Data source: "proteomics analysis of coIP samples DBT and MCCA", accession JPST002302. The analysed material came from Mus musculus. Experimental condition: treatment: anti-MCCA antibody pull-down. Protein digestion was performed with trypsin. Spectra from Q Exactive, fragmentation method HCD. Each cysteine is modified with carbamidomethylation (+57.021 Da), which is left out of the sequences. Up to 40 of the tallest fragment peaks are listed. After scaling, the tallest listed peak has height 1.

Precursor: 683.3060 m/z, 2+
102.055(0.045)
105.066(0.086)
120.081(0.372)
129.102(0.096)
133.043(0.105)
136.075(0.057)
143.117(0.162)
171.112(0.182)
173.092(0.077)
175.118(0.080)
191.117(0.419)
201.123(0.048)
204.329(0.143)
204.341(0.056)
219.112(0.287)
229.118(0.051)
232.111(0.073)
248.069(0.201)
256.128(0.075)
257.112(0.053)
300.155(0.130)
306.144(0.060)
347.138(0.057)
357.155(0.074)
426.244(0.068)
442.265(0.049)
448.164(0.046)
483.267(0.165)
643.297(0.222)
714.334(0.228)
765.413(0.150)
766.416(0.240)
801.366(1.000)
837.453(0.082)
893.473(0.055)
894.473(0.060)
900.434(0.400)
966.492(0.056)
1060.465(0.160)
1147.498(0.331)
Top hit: AFSCVSACGPRPG
Chance of being right: 99%
Elemental formula: C56H88N18O18S2
Theoretical neutral mass: 1364.5965 Da
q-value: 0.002
Observed mass: 1364.597 Da
Peptide ends: one end was not made by the enzyme
Residues whose order the peaks leave open: A1-F2, P10-R11, P12-G13
Peaks accounted for: 120.081 (Imm-F); 133.043 (Imm-C(cam)); 173.092 (y2); 191.117 (a2); 219.112 (b2); 248.069 (internal SC); 306.144 (b3); 347.138 (internal SCV); 426.244 (y4); 448.164 (b4-H2O); 483.267 (y5); 643.297 (y6); 714.334 (y7); 801.366 (y8); 900.434 (y9); 1060.465 (y10); 1147.498 (y11)